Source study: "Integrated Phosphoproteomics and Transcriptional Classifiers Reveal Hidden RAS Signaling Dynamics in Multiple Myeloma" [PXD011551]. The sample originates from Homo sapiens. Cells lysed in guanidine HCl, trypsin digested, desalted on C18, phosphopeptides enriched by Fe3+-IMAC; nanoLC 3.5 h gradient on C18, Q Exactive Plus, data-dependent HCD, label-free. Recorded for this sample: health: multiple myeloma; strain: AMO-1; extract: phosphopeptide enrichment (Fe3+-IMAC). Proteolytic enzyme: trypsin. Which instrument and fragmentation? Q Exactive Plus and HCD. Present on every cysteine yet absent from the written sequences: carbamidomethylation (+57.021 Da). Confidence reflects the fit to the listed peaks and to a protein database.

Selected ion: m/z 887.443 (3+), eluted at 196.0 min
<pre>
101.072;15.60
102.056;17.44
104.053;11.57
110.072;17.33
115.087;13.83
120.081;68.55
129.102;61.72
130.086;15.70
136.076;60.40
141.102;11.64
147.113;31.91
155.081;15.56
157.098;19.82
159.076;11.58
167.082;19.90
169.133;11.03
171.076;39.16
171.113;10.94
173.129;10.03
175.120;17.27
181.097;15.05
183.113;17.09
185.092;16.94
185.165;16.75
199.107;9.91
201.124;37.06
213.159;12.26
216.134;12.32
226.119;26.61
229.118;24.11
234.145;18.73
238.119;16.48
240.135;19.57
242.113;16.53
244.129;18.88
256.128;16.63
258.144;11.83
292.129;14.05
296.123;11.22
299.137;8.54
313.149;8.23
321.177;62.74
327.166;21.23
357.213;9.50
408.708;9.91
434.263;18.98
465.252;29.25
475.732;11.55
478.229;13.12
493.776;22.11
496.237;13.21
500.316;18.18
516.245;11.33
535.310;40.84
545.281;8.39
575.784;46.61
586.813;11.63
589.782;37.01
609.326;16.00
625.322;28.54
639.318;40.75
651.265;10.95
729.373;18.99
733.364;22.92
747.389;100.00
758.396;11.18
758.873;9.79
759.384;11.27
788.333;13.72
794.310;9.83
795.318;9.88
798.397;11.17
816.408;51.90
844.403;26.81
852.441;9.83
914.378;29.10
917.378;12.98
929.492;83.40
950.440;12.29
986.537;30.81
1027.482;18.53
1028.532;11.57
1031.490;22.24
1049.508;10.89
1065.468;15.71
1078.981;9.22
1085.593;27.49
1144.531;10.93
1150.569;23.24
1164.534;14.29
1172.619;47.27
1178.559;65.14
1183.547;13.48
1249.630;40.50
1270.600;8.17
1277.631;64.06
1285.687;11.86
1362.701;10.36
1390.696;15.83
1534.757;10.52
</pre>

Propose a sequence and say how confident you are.
1. IDYQGRPSGGFVISGVLS(ph)PDTISSK, 90%

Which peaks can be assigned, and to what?
imm(Q) at 101.07 | imm(F) at 120.08 | y1-H2O at 129.10 | y1-NH3 at 130.09 | imm(Y) at 136.08 | y1 at 147.11 | int GV at 157.10 | int PS-H2O at 167.08 | int PS at 185.09 | int VI-CO at 185.17 | a2 at 201.12 | int VI at 213.16 | y2-H2O at 216.13 | int SGV-H2O at 226.12 | b2 at 229.12 | y2 at 234.15 | int ISG-H2O at 240.14 | int PSG at 242.11 | int SGV at 244.13 | int ISG at 258.14 | int YQ at 292.13 | int PSGG at 299.14 | y3 at 321.18 | int VISG at 357.21 | y8-H3PO4++ at 408.71 | y4 at 434.26 | y9-H3PO4++ at 465.25 | b10++ at 516.25 | y5 at 535.31 | y12-H3PO4++ at 586.81 | b11++ at 589.78 | b12++ at 639.32 | y7-H2O at 729.37 | b6 at 733.36 | y7 at 747.39 | b15-H2O++ at 758.87 | y8-H3PO4 at 816.41 | y8 at 914.38 | y9-H3PO4 at 929.49 | y9 at 1027.48 | b10 at 1031.49 | y11-H3PO4 at 1085.59 | a11 at 1150.57 | y12-H3PO4 at 1172.62 | b11 at 1178.56 | y11 at 1183.55 | a12 at 1249.63 | y12 at 1270.60 | b12 at 1277.63 | y13-H3PO4 at 1285.69 | b13 at 1390.70 | b15 at 1534.76

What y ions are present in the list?
y1, y2, y3, y4, y5, y7, y8, y9, y11 and y12.